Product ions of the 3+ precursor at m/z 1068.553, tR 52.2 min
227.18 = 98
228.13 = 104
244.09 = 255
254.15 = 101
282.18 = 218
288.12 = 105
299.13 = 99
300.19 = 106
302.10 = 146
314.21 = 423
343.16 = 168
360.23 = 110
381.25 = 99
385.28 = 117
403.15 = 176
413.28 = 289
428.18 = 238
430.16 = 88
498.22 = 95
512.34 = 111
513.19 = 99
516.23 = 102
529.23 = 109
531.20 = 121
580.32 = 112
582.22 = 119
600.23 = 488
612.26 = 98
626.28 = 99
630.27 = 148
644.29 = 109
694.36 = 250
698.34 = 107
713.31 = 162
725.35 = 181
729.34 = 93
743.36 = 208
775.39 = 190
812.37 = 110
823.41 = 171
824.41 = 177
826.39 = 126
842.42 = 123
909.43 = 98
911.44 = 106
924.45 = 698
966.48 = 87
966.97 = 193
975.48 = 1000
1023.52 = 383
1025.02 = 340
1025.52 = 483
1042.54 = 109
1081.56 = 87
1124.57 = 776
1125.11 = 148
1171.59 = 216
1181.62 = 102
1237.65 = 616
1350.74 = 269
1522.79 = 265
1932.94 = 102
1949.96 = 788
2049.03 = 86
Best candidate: LTGEDQVVSLIVPSNEGDILTVTENGYGKR (almost certain)
Bonds covered: 17 of 29
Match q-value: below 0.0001
Taxon: Aliivibrio salmonicida
Order not fixed by the main ion series: L1-D5, S9-L10, P13-E16, G17-D18, G26-Y27, G28-R30
Assigned peaks: internal-LI at 227.18 | internal-QV at 228.13 | internal-DQ at 244.09 | b3-H2O+ at 254.15 | internal-VSL-H2O at 282.18 | internal-TGE at 288.12 | internal-PSN at 299.13 | internal-VSL at 300.19 | internal-GED at 302.10 | internal-SLI at 314.21 | internal-DQV at 343.16 | y3+ at 360.23 | internal-TGED at 403.15 | internal-VSLI at 413.28 | internal-PSNE at 428.18 | internal-GEDQ at 430.16 | b5-H2O+ at 498.22 | b5+ at 516.23 | y5+ at 580.32 | internal-PSNEGD at 600.23 | b6-H2O+ at 626.28 | b6+ at 644.29 | y6+ at 694.36 | b7-H2O+ at 725.35 | b7+ at 743.36 | y7+ at 823.41 | b8-H2O+ at 824.41 | b8+ at 842.42 | b9-H2O+ at 911.44 | y8+ at 924.45 | y18-H2O++ at 966.48 | y18-NH3++ at 966.97 | y18++ at 975.48 | y9+ at 1023.52 | y19++ at 1025.02 | b10-NH3+ at 1025.52 | b10+ at 1042.54 | y20++ at 1081.56 | y10+ at 1124.57 | y22++ at 1181.62 | y11+ at 1237.65 | y12+ at 1350.74 | y14+ at 1522.79 | y18-NH3+ at 1932.94 | y18+ at 1949.96 | y19+ at 2049.03

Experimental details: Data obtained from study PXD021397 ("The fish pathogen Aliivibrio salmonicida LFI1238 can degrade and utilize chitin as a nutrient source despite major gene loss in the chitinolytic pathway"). The sample comes from Aliivibrio salmonicida LFI1238. Sample details: strain: LFI1238; medium: minimal medium with 1% beta-chitin as sole carbon source; time: mid-exponential phase. Protease: trypsin. Measured on Q Exactive (HCD).